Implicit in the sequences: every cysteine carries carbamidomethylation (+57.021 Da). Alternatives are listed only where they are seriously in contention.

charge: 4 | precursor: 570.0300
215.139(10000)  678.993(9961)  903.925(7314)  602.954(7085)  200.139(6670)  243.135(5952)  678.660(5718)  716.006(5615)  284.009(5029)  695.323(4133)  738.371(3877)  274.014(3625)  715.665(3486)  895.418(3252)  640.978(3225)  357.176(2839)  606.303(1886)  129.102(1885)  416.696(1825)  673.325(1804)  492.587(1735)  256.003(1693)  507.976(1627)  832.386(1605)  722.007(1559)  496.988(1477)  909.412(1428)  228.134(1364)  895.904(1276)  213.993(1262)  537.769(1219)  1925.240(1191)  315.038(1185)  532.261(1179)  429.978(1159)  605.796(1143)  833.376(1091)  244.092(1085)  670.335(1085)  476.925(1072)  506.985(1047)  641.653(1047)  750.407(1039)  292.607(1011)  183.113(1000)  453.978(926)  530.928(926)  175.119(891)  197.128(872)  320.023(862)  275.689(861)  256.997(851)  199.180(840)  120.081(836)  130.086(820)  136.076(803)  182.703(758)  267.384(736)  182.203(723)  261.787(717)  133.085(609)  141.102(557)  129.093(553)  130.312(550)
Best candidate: LENITDDHKHQIHYHYGR at M+1 [highly likely]
Modifications: none | Monoisotopic mass: 2275.0883 Da | Order taken from the database: L1-E2, T5-D6, H8-K9, H10-I12, H15-G17
Marked peaks:
215.139	a2+
678.993	y16+++ 13C
903.925	y14++
602.954	y14+++
200.139	NI-CO internal
243.135	b2+
678.660	y16+++
695.323	y5+
738.371	y11++
895.418	y14-NH3++
357.176	b3+
606.303	y9++ 13C
416.696	y6++
492.587	y11+++
832.386	y6+
228.134	NI internal
532.261	y4+
605.796	y9++
244.092	EN internal
530.928	y12+++
175.119	y1+
136.076	imm Y

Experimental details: Organism: Homo sapiens. Proteins were digested with trypsin. Fragmentation: HCD.